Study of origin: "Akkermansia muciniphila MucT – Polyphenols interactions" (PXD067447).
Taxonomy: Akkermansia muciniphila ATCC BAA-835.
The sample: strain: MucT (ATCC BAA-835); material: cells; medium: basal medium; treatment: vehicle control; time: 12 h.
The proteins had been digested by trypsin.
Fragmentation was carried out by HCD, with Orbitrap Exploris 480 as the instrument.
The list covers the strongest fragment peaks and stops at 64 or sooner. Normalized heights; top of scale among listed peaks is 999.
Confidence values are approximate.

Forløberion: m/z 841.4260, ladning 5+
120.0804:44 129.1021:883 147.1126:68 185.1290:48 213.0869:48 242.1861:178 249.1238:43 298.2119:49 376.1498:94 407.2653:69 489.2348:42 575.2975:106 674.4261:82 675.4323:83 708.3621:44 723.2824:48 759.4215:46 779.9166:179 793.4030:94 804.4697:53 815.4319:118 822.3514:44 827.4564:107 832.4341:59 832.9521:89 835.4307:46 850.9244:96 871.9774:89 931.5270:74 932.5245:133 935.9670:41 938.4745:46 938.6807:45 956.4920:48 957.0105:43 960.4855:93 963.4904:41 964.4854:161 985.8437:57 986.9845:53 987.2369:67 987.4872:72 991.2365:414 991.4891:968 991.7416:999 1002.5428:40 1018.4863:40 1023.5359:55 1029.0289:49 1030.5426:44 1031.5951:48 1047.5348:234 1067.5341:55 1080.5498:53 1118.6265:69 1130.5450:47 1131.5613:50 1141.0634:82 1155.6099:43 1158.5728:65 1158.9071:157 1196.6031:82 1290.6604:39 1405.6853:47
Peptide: LKPDYICMVPEKREEITTEGGLDAVFHEKDLAPTMAR
Confidence: highly likely
Mods: none
Formula: C184H296N48O58S3
Calculated mass: 4202.0850 Da
Intensity explained: 20%
Cleavages seen: 15 of 36
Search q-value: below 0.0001
Protein: Pyridoxine 5'-phosphate synthase (pdxJ, B2URE7)
Residues: 90-126
Precursor neutral mass: 4202.094 Da
Marked peaks: imm F 120.0804, b2 242.1861, y5 575.2975, y12++ 708.3621, y7 759.4215, y14++ 793.4030, y15++ 850.9244, y17++ 935.9670, y18++ 964.4854, y9 1002.5428, b17++ 1023.5359, y19++ 1029.0289, y28+++ 1047.5348, y29+++ 1080.5498, y10 1131.5613, y31+++ 1158.5728, y31+++ 13C 1158.9071